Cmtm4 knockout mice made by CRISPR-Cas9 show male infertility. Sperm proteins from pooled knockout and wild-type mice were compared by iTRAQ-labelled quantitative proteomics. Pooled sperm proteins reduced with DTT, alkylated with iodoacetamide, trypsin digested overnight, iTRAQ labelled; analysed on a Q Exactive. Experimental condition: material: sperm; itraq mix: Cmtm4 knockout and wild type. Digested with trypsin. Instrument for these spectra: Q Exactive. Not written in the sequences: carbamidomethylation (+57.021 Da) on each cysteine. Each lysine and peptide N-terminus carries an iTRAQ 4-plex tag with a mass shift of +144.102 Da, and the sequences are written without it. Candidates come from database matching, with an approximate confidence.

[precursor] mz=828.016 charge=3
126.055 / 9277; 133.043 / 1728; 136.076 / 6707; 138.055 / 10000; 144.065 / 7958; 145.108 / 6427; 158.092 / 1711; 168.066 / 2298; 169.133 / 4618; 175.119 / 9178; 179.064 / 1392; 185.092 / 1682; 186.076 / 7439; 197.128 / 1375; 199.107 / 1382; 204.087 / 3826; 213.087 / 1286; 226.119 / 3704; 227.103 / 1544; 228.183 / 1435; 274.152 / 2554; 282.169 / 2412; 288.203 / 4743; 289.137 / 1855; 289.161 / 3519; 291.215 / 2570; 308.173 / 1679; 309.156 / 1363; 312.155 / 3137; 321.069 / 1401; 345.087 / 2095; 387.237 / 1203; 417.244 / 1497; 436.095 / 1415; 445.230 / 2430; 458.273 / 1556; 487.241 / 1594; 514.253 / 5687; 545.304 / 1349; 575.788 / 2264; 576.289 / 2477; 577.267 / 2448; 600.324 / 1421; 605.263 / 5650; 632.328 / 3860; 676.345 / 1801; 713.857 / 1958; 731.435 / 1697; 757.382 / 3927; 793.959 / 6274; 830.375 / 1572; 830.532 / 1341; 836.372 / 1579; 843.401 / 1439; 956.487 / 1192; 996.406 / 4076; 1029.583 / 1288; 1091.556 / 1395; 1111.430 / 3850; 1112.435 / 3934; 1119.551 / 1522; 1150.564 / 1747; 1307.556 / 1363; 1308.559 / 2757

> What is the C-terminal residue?
Arginine, written R.

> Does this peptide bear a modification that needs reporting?
No modification to report.

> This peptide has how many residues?
It contains 18 residues.

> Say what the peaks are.
| m/z | ion |
|---|---|
| 175.119 | y1 +R |
| 288.203 | y2 +L |
| 417.244 | y3 +E |
| 545.304 | y4 +Q |
| 676.345 | y5 +M |
| 836.372 | y6 +C |
| 996.406 | y7 +C |
| 1111.430 | y8 +D |
| 1307.556 | y10 +PV |
| 282.169 | b1 +H |
| 445.230 | b2 +Y |
| 605.263 | b3 +C |
| 830.375 | b5 +PQ |
| 158.092 | y1-NH3 |
| 577.267 | a3 |
| 312.155 | int DPV |
| 436.095 | int DCC |
| 133.043 | imm(C(cam)) |
| 136.076 | imm(Y) |
| 145.108 | whole tag |
| 1112.435 | y8 isotope |

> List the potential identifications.
HYCPQTEDPVDCCMQELR
Estimated confidence: 99%

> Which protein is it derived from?
Protein FAM170B (Fam170b, E9PXT9), residues 172 to 189.

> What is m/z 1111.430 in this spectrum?
The ion at m/z 1111.430 is y8, corresponding to the last 8 residues (DCCMQELR), charge 1+.

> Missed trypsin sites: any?
No missed sites.

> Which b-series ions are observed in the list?
b1, b2, b3 and b5.